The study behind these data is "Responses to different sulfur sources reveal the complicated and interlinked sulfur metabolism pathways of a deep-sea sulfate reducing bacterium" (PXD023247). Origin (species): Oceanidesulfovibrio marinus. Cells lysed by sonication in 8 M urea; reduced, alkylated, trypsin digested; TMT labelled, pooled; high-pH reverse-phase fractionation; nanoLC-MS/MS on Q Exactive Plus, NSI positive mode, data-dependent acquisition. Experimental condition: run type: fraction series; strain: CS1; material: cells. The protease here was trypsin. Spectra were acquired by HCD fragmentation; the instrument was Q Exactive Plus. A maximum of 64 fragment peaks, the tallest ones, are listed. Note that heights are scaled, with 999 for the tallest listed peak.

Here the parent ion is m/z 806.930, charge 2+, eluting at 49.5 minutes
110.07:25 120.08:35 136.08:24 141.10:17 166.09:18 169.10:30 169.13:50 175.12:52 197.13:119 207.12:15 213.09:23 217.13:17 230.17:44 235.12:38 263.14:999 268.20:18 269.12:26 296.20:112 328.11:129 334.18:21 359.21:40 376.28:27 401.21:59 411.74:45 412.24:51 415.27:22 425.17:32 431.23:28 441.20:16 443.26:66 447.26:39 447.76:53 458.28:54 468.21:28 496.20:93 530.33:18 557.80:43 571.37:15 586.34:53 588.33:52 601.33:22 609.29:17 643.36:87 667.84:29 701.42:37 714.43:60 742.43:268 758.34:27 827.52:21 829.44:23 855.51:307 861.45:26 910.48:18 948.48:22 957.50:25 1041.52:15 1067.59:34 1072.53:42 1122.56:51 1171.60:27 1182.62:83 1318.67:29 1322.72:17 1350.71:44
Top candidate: (+229.16)-EVQGVLPDDPAPF (confidence 0.99)
Formula: C71[13C]4H114N15[15N]O23; Explained intensity: 65%; Cleavages seen: 11 of 12; Source protein: siroheme decarboxylase (DQK91_13935, A0A6P1ZFW8); Protein positions: 18-30; Cleavage: one end was not made by the enzyme; Order taken from the database: P7-D8
Fragment matches: y2 at 263.14, b6 at 855.51, b5 at 742.43, PDD internal at 328.11, PDDPA internal at 496.20, b4 at 643.36, b9 at 1182.62, a5 at 714.43, b2 at 458.28, b3 at 586.34, whole tag at 230.17, b11 at 1350.71, b1 at 359.21, imm F at 120.08, b8 at 1067.59, PDDP internal at 425.17, PA internal at 169.10, y4 at 431.23, y7 at 758.34, PD internal at 213.09, y3 at 334.18, a6 at 827.52, y1 at 166.09, PA-CO internal at 141.10, a11 at 1322.72, LPDD internal at 441.20